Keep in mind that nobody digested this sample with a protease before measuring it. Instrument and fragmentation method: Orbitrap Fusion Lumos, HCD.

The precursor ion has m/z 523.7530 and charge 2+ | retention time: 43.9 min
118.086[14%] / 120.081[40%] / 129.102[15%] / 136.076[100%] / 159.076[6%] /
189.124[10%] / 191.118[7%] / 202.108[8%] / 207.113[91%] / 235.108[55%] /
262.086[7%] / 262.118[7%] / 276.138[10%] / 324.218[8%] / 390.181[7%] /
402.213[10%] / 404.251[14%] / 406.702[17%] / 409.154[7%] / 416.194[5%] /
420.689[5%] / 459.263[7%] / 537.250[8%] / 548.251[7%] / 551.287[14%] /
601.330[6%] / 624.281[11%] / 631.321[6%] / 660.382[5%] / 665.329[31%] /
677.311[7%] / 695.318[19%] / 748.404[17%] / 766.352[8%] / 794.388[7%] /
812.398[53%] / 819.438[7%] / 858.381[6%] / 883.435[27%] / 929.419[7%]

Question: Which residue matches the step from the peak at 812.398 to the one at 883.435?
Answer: That is a gap of 71.037, so it matches alanine (A) (residue mass 71.037).

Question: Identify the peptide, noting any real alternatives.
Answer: YAFNM(ox)KSAV
ID confidence: very high

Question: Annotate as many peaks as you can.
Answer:
118.086	y1
120.081	Imm-F
136.076	Imm-Y
159.076	internal-SA
189.124	y2
207.113	a2
235.108	b2
262.086	internal-NM(ox)
262.118	internal-FN
276.138	internal-M(ox)K
390.181	internal-NM(ox)K
404.251	y4
406.702	y7++
409.154	internal-FNM(ox)
420.689	b7-H2O++
537.250	internal-FNM(ox)K
551.287	y5
601.330	y6-CH4SO
665.329	y6
748.404	y7-CH4SO
794.388	y7-H2O
812.398	y7
819.438	y8-CH4SO
858.381	b7
883.435	y8
929.419	b8

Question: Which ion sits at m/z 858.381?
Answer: Assignment for m/z 858.381: b7, i.e. the first 7 residues (YAFNMKS), charge 1+.